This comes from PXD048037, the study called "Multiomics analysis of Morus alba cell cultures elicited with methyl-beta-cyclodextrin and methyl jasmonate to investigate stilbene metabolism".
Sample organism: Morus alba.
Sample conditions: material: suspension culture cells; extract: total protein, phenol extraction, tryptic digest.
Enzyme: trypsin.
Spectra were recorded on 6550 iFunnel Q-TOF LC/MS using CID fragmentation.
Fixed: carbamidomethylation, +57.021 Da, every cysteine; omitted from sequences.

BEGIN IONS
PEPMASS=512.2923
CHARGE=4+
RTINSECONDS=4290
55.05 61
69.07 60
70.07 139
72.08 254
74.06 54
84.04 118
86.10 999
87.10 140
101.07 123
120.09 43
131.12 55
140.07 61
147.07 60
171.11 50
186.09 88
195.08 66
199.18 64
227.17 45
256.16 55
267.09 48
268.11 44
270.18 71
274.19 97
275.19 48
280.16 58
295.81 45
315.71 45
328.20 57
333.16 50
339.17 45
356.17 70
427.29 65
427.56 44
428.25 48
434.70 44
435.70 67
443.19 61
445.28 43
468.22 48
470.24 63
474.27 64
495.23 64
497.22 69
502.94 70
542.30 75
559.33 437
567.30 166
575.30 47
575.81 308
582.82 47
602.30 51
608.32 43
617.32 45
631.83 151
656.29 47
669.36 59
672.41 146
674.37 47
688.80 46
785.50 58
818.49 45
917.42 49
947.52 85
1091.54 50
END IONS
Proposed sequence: LGVVNHVVEEGQLLNK(carb)VR
Match probability: 0.90
Modifications: carbamylation on K16 | Theoretical neutral mass: 2045.1382 Da | Precursor error: +0.9 ppm | Intensity explained: 55% | Cleavages seen: 10 of 17 | Precursor neutral mass: 2045.140 Da
Ion assignments:
mz,ion
72.08,imm V
84.04,imm E-H2O
86.10,imm L/I
87.10,imm L/I isotope
101.07,imm Q
171.11,b2
186.09,int. GQ
199.18,int. LL-CO
227.17,int. LL
270.18,b3
274.19,y2
280.16,y4++
328.20,y5-NH3++
445.28,y3
474.27,b9++
542.30,y4-NH3
559.33,y4
567.30,b11++
672.41,y5
785.50,y6
818.49,b8
947.52,b9